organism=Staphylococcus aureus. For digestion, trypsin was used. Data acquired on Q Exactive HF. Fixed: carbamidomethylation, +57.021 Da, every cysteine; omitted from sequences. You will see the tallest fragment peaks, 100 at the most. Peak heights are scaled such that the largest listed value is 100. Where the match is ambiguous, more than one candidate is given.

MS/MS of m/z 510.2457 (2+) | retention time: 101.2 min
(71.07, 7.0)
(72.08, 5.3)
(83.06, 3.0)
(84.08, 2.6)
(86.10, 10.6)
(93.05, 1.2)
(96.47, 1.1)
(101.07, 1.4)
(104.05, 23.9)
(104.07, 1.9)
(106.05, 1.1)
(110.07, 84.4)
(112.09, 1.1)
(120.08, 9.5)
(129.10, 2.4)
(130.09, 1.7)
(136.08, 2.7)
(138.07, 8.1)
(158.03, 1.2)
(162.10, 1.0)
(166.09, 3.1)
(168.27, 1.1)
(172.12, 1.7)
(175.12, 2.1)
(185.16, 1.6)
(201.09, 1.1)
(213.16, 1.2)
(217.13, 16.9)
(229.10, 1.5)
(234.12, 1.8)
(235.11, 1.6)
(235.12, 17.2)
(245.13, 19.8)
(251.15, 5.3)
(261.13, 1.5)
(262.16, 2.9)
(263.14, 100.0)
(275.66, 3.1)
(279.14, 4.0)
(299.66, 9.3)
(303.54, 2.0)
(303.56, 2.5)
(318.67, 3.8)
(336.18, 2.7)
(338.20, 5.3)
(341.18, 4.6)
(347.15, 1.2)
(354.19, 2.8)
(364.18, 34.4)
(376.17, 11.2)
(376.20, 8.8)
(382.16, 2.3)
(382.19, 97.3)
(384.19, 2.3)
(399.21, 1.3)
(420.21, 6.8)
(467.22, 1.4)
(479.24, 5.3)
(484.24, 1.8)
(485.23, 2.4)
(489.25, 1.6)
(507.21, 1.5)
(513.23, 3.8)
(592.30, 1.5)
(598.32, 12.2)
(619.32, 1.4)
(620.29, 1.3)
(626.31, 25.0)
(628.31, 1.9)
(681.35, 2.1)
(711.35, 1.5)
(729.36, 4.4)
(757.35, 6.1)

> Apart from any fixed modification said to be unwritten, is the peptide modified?
No, none to report.

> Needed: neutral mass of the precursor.
1018.477 Da, the result of (m/z minus 1.00728) times 2.

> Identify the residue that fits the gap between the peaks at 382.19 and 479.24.
That is a gap of 97.05, so it matches proline (P) (residue mass 97.05).

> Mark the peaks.
- 166.09: y1 +F
- 263.14: y2 +P
- 245.13: b2 +ML
- 382.19: b3 +H
- 479.24: b4 +P
- 626.31: b5 +F
- 757.35: b6 +M
- 376.17: y3-H2O
- 364.18: b3-H2O
- 217.13: a2
- 354.19: a3
- 598.32: a5
- 729.36: a6
- 229.10: internal MP
- 235.12: internal HP
- 251.15: internal LH
- 513.23: internal HPFM
- 86.10: L/I immonium
- 104.05: M immonium
- 110.07: H immonium
- 120.08: F immonium

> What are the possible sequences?
MLHPFMPF, 98%